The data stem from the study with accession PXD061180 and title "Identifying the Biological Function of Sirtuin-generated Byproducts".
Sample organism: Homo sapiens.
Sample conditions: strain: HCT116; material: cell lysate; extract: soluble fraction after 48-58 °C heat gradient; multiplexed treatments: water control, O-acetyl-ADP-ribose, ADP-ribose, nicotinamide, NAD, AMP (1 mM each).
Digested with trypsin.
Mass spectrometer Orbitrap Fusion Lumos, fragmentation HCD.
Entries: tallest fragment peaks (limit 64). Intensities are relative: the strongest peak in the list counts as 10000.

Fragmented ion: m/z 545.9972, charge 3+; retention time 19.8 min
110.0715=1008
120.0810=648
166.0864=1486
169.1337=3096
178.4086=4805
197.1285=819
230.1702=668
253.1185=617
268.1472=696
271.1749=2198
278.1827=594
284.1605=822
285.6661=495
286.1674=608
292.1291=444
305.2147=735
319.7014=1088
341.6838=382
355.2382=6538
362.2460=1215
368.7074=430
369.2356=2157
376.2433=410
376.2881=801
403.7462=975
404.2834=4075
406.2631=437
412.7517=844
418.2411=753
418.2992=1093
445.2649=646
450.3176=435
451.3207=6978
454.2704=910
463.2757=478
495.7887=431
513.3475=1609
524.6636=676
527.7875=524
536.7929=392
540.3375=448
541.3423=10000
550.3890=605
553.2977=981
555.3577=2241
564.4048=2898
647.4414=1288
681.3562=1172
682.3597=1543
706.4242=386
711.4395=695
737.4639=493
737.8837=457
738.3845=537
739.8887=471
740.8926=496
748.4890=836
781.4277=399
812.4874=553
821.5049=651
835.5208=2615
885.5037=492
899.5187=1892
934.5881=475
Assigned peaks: 451.3207 y1 +K(tmtpro), 564.4048 y2 +I, 711.4395 y3 +M(ox), 812.4874 y4 +T, 899.5187 y5 +S, 404.2834 b1 +(tmtpro)-V, 541.3423 b2 +H, 271.1749 b2^2+, 319.7014 b3^2+ +P, 737.4639 b4 +V, 369.2356 b4^2+, 412.7517 b5^2+ +S, 463.2757 b6^2+ +T, 536.7929 b7^2+ +M(ox), 647.4414 y3-64, 748.4890 y4-64, 835.5208 y5-64, 934.5881 y6-64, 403.7462 b5-18^2+, 454.2704 b6-18^2+, 527.7875 b7-18^2+, 376.2881 a1, 513.3475 a2, 524.6636 parent-64^3+, 169.1337 int. PV-28, 197.1285 int. PV, 284.1605 int. PVS, 110.0715 imm(H), 305.2147 whole tag
Best candidate: (tmtpro)-VHPVSTM(ox)IK(tmtpro)
Confidence: very high, 99%
Competing matches: none
Modified residues: a TMTpro tag on the N-terminus, oxidation on M7 and a TMTpro tag on K9
Monoisotopic mass: 1634.9675 Da
Precursor mass error: +1.4 ppm
Intensity explained: 60%
Bond coverage: 8 of 8
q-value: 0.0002
Protein's organism: Homo sapiens
Measured neutral mass: 1634.970 Da
Stretches of unproven order: none